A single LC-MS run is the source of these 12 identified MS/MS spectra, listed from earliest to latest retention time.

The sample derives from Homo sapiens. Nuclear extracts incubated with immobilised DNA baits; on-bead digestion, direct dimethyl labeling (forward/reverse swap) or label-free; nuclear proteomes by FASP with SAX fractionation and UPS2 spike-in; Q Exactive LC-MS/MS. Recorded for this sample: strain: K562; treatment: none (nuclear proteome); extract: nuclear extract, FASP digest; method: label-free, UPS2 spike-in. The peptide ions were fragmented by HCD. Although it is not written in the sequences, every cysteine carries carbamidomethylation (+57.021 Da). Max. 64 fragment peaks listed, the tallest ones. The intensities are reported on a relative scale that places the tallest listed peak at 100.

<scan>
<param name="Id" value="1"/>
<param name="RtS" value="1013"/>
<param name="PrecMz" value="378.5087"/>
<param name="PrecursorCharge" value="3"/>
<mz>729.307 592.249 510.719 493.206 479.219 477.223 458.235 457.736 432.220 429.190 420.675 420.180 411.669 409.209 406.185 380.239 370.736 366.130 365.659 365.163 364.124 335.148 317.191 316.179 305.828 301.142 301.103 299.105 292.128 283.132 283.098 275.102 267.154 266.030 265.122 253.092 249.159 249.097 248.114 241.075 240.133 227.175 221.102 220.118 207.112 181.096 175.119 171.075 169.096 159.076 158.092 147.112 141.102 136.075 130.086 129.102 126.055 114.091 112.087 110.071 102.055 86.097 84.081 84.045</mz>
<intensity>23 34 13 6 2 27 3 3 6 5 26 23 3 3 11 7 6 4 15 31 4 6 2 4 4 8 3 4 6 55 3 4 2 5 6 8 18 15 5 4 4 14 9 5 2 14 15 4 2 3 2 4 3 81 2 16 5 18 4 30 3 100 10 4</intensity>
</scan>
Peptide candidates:
#1 LYQHDAACR 99%
Precursor error: -3.6 ppm; Protein match: Pre-mRNA-processing factor 19 (PRPF19, Q9UMS4); Location: 107-115; Measured neutral mass: 1132.504 Da; Stretches of unproven order: none
What each peak is: 84.045 [imm Q-NH3], 86.097 [imm L/I], 110.071 [imm H], 112.087 [imm R-NH3], 136.075 [imm Y], 158.092 [y1-NH3], 175.119 [y1], 249.159 [a2], 253.092 [int(HD)], 292.128 [int(YQ)], 335.148 [y2], 406.185 [y3], 420.180 [y7-H2O 2+], 420.675 [y7-NH3 2+], 429.190 [y7 2+], 477.223 [y4], 510.719 [y8 2+], 592.249 [y5], 729.307 [y6]

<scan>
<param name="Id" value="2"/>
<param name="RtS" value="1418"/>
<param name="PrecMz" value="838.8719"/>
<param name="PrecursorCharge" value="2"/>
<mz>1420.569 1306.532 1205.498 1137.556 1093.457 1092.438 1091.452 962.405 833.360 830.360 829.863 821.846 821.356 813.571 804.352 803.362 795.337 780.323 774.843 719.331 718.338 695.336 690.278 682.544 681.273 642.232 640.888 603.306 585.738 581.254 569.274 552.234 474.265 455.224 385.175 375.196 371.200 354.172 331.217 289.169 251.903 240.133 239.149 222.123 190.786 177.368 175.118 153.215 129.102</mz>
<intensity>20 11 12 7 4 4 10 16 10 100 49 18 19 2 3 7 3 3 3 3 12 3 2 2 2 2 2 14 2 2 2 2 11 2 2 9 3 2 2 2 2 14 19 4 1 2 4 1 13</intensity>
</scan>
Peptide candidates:
#1 QKNTNEEDDEVREA 99%
Precursor error: +0.4 ppm; Protein match: Double-strand break repair protein MRE11 (MRE11, P49959); Location: 509-522; Measured neutral mass: 1675.729 Da; Stretches of unproven order: R12-A14
What each peak is: 239.149 [b2-H2O], 240.133 [b2-NH3], 354.172 [b3-NH3], 371.200 [b3], 375.196 [y3], 455.224 [b4-NH3], 474.265 [y4], 569.274 [b5-NH3], 603.306 [y5], 718.338 [y6], 774.843 [y13 2+], 829.863 [parent-H2O 2+], 830.360 [parent-NH3 2+], 833.360 [y7], 962.405 [y8], 1091.452 [y9], 1205.498 [y10], 1306.532 [y11], 1420.569 [y12]

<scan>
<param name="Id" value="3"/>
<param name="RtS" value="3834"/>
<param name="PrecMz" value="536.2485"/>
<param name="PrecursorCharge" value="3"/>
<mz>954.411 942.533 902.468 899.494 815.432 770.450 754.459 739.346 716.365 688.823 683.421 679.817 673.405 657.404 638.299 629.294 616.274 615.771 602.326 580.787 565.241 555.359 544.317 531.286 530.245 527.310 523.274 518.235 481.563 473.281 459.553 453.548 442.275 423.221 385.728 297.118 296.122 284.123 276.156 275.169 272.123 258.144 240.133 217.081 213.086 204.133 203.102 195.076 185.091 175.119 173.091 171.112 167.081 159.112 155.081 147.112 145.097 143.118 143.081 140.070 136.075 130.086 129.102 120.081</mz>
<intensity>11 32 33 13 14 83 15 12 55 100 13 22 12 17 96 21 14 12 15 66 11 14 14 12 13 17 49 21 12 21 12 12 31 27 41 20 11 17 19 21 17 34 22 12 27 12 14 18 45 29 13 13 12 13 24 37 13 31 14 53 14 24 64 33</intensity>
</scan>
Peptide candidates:
#1 ETTDDSLREHFEK 99%
Precursor error: -2.1 ppm; Protein match: Heterogeneous nuclear ribonucleoprotein A3 (HNRNPA3, P51991); Location: 45-57; Measured neutral mass: 1605.724 Da; Stretches of unproven order: S6-H10
What each peak is: 120.081 [imm F], 129.102 [y1-H2O], 130.086 [y1-NH3], 147.112 [y1], 203.102 [a2], 213.086 [b2-H2O], 258.144 [y2-H2O], 276.156 [y2], 423.221 [y3], 459.553 [y11 3+], 523.274 [y8 2+], 530.245 [parent-H2O 3+], 580.787 [y9 2+], 629.294 [y10-H2O 2+], 638.299 [y10 2+], 679.817 [y11-H2O 2+], 688.823 [y11 2+], 739.346 [y12 2+]

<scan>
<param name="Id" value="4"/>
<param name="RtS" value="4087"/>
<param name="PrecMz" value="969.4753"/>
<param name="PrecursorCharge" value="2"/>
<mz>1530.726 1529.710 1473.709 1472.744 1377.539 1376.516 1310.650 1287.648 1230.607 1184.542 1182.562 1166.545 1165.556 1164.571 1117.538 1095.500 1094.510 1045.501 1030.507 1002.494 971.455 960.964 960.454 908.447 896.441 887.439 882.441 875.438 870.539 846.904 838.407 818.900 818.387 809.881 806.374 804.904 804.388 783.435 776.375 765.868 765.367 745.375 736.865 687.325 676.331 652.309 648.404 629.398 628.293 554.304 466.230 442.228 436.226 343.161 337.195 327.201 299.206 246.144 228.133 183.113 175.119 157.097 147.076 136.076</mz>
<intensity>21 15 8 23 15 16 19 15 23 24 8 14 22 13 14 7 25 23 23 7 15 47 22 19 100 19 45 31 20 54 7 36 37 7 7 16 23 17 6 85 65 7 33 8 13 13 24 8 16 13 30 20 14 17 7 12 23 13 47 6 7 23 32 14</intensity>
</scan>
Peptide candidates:
#1 VGAVDADKHHSLGGQYGVQ 99%
Precursor error: -1.6 ppm; Protein match: Protein disulfide-isomerase A6 (PDIA6, Q15084); Location: 78-96; Measured neutral mass: 1936.936 Da; Stretches of unproven order: V1-G2, A6-D7, G14-Q15
What each peak is: 136.076 [imm Y], 147.076 [y1], 157.097 [b2], 228.133 [b3], 246.144 [y2], 299.206 [a4], 327.201 [b4], 343.161 [int(GAVD)], 442.228 [b5], 466.230 [y4], 628.293 [b7], 736.865 [b15 2+], 804.388 [y8-NH3], 806.374 [y15 2+], 809.881 [b16-NH3 2+], 818.387 [b16 2+], 846.904 [b17 2+], 875.438 [b9-H2O], 887.439 [b18-H2O 2+], 896.441 [b18 2+], 908.447 [y9], 960.964 [parent-NH3 2+], 1030.507 [b10], 1045.501 [y10], 1117.538 [b11], 1182.562 [y11], 1230.607 [b12], 1287.648 [b13], 1310.650 [y12]

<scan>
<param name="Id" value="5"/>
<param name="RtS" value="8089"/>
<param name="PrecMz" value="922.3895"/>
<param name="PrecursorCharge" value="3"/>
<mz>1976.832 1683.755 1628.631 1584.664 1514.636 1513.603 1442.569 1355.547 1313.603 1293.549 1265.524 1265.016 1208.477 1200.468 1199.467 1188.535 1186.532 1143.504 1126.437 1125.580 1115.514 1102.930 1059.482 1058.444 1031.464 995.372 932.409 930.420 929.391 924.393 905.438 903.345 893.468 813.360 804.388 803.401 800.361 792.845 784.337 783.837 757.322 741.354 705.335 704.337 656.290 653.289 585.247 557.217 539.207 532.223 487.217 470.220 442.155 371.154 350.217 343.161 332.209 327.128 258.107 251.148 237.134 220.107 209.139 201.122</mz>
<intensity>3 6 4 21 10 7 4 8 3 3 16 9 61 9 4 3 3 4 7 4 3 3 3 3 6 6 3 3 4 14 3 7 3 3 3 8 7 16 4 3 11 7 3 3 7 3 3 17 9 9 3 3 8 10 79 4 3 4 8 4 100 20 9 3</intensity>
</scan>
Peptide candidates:
#1 VHIPNDDAQFDASHCDSDKGEFGGF 90%
Precursor error: +0.3 ppm; Protein match: Histone-binding protein RBBP7 (RBBP7, Q16576); Location: 83-107; Measured neutral mass: 2764.147 Da; Stretches of unproven order: V1-H2, P4-N5, D6-F10, H14-C15, D16-D18, K19-F25
What each peak is: 209.139 [a2], 237.134 [b2], 327.128 [int(PND)], 332.209 [b3-H2O], 350.217 [b3], 442.155 [int(PNDD)], 487.217 [b9-NH3 2+], 741.354 [y7], 1058.444 [y10], 1102.930 [y20 2+], 1199.467 [y22-H2O 2+], 1200.468 [y11-H2O], 1208.477 [y22 2+], 1265.016 [y23 2+], 1265.524 [y23 2+ isotope], 1355.547 [y12], 1442.569 [y13], 1513.603 [y14], 1628.631 [y15]

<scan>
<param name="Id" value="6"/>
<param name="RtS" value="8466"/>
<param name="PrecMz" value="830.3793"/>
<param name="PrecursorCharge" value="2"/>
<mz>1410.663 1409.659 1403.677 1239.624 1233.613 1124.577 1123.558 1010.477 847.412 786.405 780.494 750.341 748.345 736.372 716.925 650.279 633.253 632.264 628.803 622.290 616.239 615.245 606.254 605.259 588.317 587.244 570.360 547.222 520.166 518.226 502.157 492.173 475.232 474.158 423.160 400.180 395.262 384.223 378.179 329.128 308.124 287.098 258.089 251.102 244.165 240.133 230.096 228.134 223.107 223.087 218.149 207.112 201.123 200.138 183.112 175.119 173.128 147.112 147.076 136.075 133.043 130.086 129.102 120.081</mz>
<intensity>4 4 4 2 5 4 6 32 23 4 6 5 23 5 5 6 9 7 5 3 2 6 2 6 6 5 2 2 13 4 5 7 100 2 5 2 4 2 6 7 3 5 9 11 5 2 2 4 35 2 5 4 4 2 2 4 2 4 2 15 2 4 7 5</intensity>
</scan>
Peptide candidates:
#1 SYGDNLYVCIPCAK 99%
Precursor error: +0.5 ppm; Protein match: Hypermethylated in cancer 2 protein (HIC2, Q96JB3); Location: 436-449; Measured neutral mass: 1658.744 Da; Stretches of unproven order: S1-Y2, D4-N5
What each peak is: 129.102 [y1-H2O], 130.086 [y1-NH3], 133.043 [imm C(cam)], 136.075 [imm Y], 147.112 [y1], 200.138 [y2-H2O], 201.123 [y2-NH3], 218.149 [y2], 223.107 [a2], 228.134 [int(NL)], 230.096 [int(PC-CO)], 251.102 [b2], 258.089 [int(PC)], 287.098 [int(GDN)], 308.124 [b3], 329.128 [int(PCA)], 378.179 [y3], 400.180 [int(GDNL)], 475.232 [y4], 520.166 [b5-NH3], 588.317 [y5], 632.264 [b6-H2O], 633.253 [b6-NH3], 650.279 [b6], 748.345 [y6], 847.412 [y7], 1010.477 [y8], 1123.558 [y9], 1409.659 [y12], 1410.663 [y12 isotope]

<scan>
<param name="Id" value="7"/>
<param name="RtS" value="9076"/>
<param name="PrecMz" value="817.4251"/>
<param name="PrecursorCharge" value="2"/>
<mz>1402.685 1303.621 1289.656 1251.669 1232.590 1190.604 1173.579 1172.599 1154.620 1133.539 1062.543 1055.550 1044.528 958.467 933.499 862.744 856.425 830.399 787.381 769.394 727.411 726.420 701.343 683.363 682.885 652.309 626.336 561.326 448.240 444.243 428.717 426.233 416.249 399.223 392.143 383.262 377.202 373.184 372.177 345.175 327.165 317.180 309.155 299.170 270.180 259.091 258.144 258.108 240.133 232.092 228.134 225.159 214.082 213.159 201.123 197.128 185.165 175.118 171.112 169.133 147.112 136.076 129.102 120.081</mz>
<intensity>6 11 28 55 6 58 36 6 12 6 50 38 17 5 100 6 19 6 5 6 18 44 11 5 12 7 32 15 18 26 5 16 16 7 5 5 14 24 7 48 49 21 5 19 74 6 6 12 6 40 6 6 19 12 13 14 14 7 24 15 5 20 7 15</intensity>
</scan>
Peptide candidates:
#1 SGSLVQEPFQLATEK 99%
Precursor error: -0.2 ppm; Protein match: Targeting protein for Xklp2 (TPX2, Q9ULW0); Location: 652-666; Measured neutral mass: 1632.836 Da; Stretches of unproven order: S1-S3, P8-Q10, T13-E14
What each peak is: 120.081 [imm F], 129.102 [y1-H2O], 147.112 [y1], 185.165 [int(LV-CO)], 201.123 [int(SL)], 213.159 [int(LV)], 214.082 [b3-H2O], 228.134 [int(VQ)], 232.092 [b3], 258.108 [int(QE)], 258.144 [y2-H2O], 317.180 [a4], 327.165 [b4-H2O], 345.175 [b4], 373.184 [int(PFQ)], 377.202 [y3], 416.249 [a5], 426.233 [b5-H2O], 444.243 [b5], 448.240 [y4], 561.326 [y5], 701.343 [b7], 933.499 [y8], 1044.528 [y9-H2O], 1062.543 [y9], 1172.599 [y10-H2O], 1173.579 [y10-NH3], 1190.604 [y10], 1289.656 [y11]

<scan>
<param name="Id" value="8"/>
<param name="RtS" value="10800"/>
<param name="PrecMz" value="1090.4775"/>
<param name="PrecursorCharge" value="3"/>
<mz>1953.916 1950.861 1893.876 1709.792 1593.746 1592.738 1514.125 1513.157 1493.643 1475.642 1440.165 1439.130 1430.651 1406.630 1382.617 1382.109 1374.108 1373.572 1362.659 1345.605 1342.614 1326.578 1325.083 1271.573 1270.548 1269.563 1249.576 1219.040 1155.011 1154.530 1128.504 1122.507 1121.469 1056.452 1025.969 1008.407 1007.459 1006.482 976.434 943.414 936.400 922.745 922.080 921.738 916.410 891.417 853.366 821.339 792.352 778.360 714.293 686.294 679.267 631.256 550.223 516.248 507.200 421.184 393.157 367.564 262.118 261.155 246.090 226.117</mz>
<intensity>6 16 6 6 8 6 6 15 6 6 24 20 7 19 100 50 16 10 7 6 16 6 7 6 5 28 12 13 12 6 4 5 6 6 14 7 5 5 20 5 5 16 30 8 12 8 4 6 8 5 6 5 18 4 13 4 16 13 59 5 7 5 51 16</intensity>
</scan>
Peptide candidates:
#1 NMFNPQTEEEVGWDTEIKDDVIEECNK 99%
Precursor error: -2.1 ppm; Protein match: RNA-binding protein 39 (RBM39, Q14498); Location: 430-456; Measured neutral mass: 3268.411 Da; Stretches of unproven order: N1-M2, P5-Q6, E9-V11, G12-D14, T15-E16, N26-K27
What each peak is: 226.117 [int(PQ)], 246.090 [b2], 261.155 [y2], 262.118 [int(FN)], 393.157 [b3], 421.184 [y3], 507.200 [b4], 550.223 [y4], 679.267 [y5], 714.293 [b6-H2O], 792.352 [y6], 891.417 [y7], 1121.469 [y9], 1154.530 [y19 2+], 1219.040 [y20 2+], 1249.576 [y10], 1269.563 [y21 2+], 1325.083 [y22-NH3 2+], 1345.605 [y11-NH3], 1362.659 [y11], 1382.109 [y23 2+], 1382.617 [y23 2+ isotope], 1439.130 [y24 2+], 1592.738 [y13], 1593.746 [y13 isotope], 1950.861 [y16]

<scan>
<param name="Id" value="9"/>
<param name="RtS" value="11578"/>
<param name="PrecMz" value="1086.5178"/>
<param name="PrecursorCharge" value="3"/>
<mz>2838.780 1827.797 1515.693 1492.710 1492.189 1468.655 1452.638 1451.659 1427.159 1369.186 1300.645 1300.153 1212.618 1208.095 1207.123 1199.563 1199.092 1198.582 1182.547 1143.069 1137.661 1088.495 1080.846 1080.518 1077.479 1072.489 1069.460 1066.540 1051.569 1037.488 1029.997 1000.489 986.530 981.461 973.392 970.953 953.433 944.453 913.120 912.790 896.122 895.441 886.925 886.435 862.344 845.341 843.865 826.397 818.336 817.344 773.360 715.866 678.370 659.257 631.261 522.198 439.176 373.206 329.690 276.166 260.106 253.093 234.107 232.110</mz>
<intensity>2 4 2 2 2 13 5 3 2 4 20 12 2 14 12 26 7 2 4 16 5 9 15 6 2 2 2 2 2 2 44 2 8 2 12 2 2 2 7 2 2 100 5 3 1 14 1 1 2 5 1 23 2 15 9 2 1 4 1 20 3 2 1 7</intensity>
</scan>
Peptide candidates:
#1 CVFDHWQILPGDPFDNSSRPSQVVAETR 90%
Precursor error: -1.4 ppm; Protein match: Elongation factor 2 (EEF2, P13639); Location: 812-839; Measured neutral mass: 3256.532 Da; Stretches of unproven order: C1-V2, F3-D4, G11-D12, P13-D15, N16-R19, P20-A25, T27-R28
What each peak is: 232.110 [a2], 253.093 [int(DH)], 260.106 [b2], 276.166 [y2], 522.198 [b4], 631.261 [a5], 659.257 [b5], 715.866 [y13 2+], 817.344 [a6], 845.341 [b6], 886.435 [y16-H2O 2+], 886.925 [y16-NH3 2+], 895.441 [y16 2+], 944.453 [y17-NH3 2+], 973.392 [b7], 981.461 [y18 2+], 986.530 [y9], 1029.997 [y19 2+], 1069.460 [b8-NH3], 1080.518 [parent-H2O 3+], 1080.846 [parent-NH3 3+], 1143.069 [y21 2+], 1182.547 [b9-NH3], 1198.582 [y22-NH3 2+], 1199.563 [b9], 1207.123 [y22 2+], 1212.618 [y11-NH3], 1300.153 [y23 2+], 1300.645 [y23 2+ isotope], 1427.159 [b25 2+], 1451.659 [b12-NH3], 1468.655 [b12], 1827.797 [b15]

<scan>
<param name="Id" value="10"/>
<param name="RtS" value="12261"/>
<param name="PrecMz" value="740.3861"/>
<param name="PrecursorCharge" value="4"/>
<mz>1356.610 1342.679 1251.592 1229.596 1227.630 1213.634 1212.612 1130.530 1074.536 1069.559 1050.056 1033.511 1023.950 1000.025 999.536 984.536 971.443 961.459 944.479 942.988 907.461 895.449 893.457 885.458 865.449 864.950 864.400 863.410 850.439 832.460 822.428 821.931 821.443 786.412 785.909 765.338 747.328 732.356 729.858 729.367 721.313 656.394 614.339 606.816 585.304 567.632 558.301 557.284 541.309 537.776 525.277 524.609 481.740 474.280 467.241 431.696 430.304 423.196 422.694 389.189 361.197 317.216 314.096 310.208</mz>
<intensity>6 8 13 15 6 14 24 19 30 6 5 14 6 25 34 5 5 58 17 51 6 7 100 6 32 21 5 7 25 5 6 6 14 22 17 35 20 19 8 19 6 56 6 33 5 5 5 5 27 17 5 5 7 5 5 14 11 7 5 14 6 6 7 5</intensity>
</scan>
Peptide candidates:
#1 GYKGEETPVIVGSALCALEGRDPELGLK 90%
Precursor error: -0.5 ppm; Protein match: Elongation factor Tu, mitochondrial (TUFM, P49411); Location: 210-237; Measured neutral mass: 2957.515 Da; Stretches of unproven order: G1-T7, C16-E19, G20-D22, P23-E24, G26-K28
What each peak is: 310.208 [int(PVI)], 317.216 [y3], 389.189 [b4-NH3], 422.694 [b8-H2O 2+], 430.304 [y4], 431.696 [b8 2+], 537.776 [b10 2+], 606.816 [b12-H2O 2+], 656.394 [y6], 729.367 [y13 2+], 747.328 [b7-H2O], 765.338 [b7], 785.909 [y14 2+], 786.412 [y14 2+ isotope], 821.443 [y15 2+], 864.950 [y16 2+], 865.449 [y16 2+ isotope], 893.457 [y17 2+], 942.988 [y18 2+], 961.459 [b9], 984.536 [y9], 999.536 [y19 2+], 1074.536 [b10], 1212.612 [b12-H2O]

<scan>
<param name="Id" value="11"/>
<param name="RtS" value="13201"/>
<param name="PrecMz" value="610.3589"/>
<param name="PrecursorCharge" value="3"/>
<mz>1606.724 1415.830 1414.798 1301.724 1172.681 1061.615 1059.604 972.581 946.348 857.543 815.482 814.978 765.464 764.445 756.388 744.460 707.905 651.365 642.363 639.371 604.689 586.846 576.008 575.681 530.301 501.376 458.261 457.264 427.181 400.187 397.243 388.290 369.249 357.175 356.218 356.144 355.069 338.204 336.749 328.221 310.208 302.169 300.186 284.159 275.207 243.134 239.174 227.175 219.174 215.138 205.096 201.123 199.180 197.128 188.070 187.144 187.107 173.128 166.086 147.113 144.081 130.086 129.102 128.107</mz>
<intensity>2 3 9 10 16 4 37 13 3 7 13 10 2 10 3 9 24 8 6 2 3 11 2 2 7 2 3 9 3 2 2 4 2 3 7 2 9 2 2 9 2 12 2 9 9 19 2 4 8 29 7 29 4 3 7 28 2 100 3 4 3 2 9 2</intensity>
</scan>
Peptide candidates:
#1 SLTLLEISDLNELLKK 99%
Precursor error: -0.5 ppm; Protein match: Large ribosomal subunit protein bL12m (MRPL12, P52815); Location: 73-88; Measured neutral mass: 1828.055 Da; Stretches of unproven order: S1-L2, N11-E12
What each peak is: 129.102 [y1-H2O], 130.086 [y1-NH3], 147.113 [y1], 173.128 [a2], 187.144 [int(LT-CO)], 197.128 [int(LT-H2O)], 199.180 [int(LL-CO)], 201.123 [b2], 215.138 [int(LT)], 227.175 [int(LL)], 243.134 [int(LE)], 275.207 [y2], 284.159 [b3-H2O], 302.169 [b3], 328.221 [int(LTL)], 338.204 [int(LLE-H2O)], 356.218 [int(LLE)], 357.175 [int(LNE)], 388.290 [y3], 397.243 [b4-H2O], 457.264 [int(TLLE)], 501.376 [y4], 530.301 [y9 2+], 586.846 [y10 2+], 604.689 [parent-NH3 3+], 639.371 [b6-H2O], 642.363 [y11-H2O 2+], 651.365 [y11 2+], 707.905 [y12 2+], 744.460 [y6], 764.445 [y13 2+], 814.978 [y14 2+], 815.482 [y14 2+ isotope], 857.543 [y7], 972.581 [y8], 1059.604 [y9], 1172.681 [y10], 1301.724 [y11], 1414.798 [y12]

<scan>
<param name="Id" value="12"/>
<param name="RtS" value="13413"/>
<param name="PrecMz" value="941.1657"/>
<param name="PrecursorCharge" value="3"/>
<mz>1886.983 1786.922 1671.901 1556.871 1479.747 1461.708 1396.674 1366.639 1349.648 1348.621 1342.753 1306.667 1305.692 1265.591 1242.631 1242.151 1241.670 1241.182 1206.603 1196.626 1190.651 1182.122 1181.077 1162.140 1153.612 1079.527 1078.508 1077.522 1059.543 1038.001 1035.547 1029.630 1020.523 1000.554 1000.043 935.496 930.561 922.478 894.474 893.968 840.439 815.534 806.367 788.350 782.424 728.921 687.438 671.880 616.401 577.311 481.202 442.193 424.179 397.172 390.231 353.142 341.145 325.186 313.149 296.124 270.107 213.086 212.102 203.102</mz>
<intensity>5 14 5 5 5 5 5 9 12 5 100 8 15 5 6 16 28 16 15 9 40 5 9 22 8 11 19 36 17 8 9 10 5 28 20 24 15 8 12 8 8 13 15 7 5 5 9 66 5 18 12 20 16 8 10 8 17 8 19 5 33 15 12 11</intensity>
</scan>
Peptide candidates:
#1 GPDATGPNILVDDTLPSEVDKALLGSVK 99%
Precursor error: -0.1 ppm; Protein match: 116 kDa U5 small nuclear ribonucleoprotein component (EFTUD2, Q15029); Location: 736-763; Measured neutral mass: 2820.475 Da; Stretches of unproven order: G1-D3, P7-I9, L10-V11, P16-E18, G25-K28
What each peak is: 212.102 [int(PN)], 213.086 [int(PD)], 270.107 [b3], 313.149 [a4], 325.186 [int(PNI)], 341.145 [b4], 390.231 [y4], 424.179 [b5-H2O], 442.193 [b5], 481.202 [b6-H2O], 616.401 [y6], 671.880 [y13 2+], 687.438 [y7], 806.367 [b9-NH3], 815.534 [y8], 893.968 [y17 2+], 894.474 [y17 2+ isotope], 930.561 [y9], 935.496 [parent-NH3 3+], 1000.043 [y19 2+], 1029.630 [y10], 1035.547 [b11], 1153.612 [y22-NH3 2+], 1162.140 [y22 2+], 1182.122 [y23-NH3 2+], 1190.651 [y23 2+], 1241.182 [y24 2+], 1265.591 [b13], 1342.753 [y13], 1348.621 [b14-H2O], 1366.639 [b14], 1461.708 [b15-H2O], 1479.747 [b15], 1556.871 [y15], 1671.901 [y16], 1786.922 [y17]